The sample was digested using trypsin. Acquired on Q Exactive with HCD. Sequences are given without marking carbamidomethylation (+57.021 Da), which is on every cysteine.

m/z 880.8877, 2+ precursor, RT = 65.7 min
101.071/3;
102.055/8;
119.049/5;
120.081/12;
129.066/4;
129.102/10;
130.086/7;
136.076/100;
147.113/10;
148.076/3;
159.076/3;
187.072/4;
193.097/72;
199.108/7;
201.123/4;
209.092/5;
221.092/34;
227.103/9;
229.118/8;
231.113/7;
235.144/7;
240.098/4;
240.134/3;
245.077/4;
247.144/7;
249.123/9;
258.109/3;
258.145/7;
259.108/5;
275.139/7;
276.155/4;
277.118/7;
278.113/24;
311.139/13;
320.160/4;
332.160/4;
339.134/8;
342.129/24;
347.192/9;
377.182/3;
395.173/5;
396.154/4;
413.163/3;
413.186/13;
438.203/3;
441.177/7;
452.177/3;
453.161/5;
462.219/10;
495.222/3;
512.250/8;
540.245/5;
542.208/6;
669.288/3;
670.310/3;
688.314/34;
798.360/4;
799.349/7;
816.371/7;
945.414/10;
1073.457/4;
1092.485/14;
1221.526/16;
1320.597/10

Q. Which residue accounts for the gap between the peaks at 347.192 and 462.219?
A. Measured gap 115.027 versus residue mass 115.027: a match to aspartate (D).

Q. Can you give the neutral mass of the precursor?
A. The calculation (m/z − 1.00728) × 2 returns 1759.761 Da.

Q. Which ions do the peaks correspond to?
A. 101.071 (Q immonium), 102.055 (E immonium), 120.081 (F immonium), 129.102 (y1-H2O), 130.086 (y1-NH3), 136.076 (Y immonium), 147.113 (y1), 159.076 (int. DA-CO), 187.072 (int. DA), 193.097 (a2), 199.108 (int. PE-CO), 201.123 (int. VE-CO), 209.092 (int. PE-H2O), 221.092 (b2), 227.103 (int. PE), 229.118 (int. VE), 240.098 (int. EQ-H2O), 245.077 (int. ED), 249.123 (int. EF-CO), 258.109 (int. EQ), 258.145 (y2-H2O), 259.108 (int. EF-H2O), 276.155 (y2), 277.118 (int. EF), 278.113 (b3), 320.160 (int. GYV), 342.129 (int. PED), 347.192 (y3), 441.177 (b4), 462.219 (y4), 512.250 (a5), 540.245 (b5), 542.208 (int. PEDAE), 669.288 (b6), 670.310 (y6-H2O), 688.314 (y6), 799.349 (y7-NH3), 1073.457 (b9), 1092.485 (y9), 1221.526 (y10), 1320.597 (y11)

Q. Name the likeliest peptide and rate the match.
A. GYGYVEFEQPEDAEK (0.99)

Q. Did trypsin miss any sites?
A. Missed sites: 0.

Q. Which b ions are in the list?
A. b2, b3, b4, b5, b6 and b9.

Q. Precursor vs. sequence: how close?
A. Theoretical m/z 880.8861; mass error +1.8 ppm.

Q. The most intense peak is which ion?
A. The peak at m/z 136.076 belongs to Y immonium, i.e. the immonium ion of tyrosine.